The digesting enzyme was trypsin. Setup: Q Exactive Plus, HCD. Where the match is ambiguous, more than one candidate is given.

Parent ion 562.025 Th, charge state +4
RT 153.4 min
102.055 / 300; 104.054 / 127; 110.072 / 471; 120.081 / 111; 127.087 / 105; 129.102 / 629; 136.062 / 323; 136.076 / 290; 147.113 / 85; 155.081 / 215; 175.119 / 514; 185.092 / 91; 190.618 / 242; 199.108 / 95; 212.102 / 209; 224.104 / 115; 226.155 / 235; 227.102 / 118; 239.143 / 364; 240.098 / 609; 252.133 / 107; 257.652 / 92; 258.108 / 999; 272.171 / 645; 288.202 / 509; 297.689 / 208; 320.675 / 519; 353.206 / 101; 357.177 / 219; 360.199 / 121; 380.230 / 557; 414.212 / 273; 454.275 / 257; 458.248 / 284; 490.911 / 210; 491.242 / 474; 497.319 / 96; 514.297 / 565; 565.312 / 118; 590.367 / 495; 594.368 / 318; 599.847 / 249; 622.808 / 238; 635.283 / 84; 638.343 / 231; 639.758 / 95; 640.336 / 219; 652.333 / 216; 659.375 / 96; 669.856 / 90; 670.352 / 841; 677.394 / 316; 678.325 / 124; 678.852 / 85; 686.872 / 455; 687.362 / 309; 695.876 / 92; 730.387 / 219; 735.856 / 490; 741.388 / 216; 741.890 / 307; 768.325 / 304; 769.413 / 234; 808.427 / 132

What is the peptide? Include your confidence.
KPGPPLSPEIRS(ph)PAGS(ph)PELR (near certain)

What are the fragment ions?
- immonium E, 102.055
- y1, 175.119
- b4++, 190.618
- b2, 226.155
- b5++, 239.143
- int PGP, 252.133
- y4++, 257.652
- y2, 288.202
- y6-H3PO4++, 320.675
- b4, 380.230
- y4, 514.297
- b6, 590.367
- y11-H3PO4++, 622.808
- y6-H3PO4, 640.336
- b7, 677.394
- y13-H3PO4++, 735.856
- y8-H3PO4, 808.427

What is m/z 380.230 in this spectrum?
The ion at m/z 380.230 is b4, corresponding to the first 4 residues (KPGP), charge 1+.

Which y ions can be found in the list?
y1, y2 and y4.

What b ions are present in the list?
b2, b4, b5, b6 and b7.

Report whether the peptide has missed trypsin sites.
Missed cleavage count: 1; located after R11.